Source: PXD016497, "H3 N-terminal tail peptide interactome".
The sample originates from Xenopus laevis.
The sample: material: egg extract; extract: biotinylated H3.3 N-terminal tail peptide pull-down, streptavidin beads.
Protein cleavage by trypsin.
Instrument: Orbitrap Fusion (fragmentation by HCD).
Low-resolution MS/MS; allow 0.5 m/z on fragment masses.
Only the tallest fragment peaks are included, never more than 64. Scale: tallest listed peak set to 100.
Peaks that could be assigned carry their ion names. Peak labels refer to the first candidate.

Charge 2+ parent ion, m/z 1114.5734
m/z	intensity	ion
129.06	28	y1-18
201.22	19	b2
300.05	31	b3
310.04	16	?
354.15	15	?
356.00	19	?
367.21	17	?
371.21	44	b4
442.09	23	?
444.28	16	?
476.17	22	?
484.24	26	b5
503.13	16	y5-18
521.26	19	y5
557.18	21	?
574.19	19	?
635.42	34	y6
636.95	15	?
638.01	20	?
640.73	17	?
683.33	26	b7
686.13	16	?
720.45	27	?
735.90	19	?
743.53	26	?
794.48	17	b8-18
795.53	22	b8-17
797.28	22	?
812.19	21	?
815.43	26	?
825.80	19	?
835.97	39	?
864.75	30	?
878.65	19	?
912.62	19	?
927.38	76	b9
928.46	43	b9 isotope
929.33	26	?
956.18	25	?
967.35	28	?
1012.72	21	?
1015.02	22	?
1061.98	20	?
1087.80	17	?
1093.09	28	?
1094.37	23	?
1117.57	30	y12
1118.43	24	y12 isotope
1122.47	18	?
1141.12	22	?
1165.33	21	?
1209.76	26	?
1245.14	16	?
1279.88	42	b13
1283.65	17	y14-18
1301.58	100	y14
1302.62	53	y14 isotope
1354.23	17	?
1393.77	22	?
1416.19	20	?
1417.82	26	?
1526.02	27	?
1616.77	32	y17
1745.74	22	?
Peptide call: SLVALKAEDPSPAGSAVNTASDK, 99%
Mods: none
Molecular formula: C94H158N26O36
Intensity explained: 42%
Bond coverage: 11 of 22
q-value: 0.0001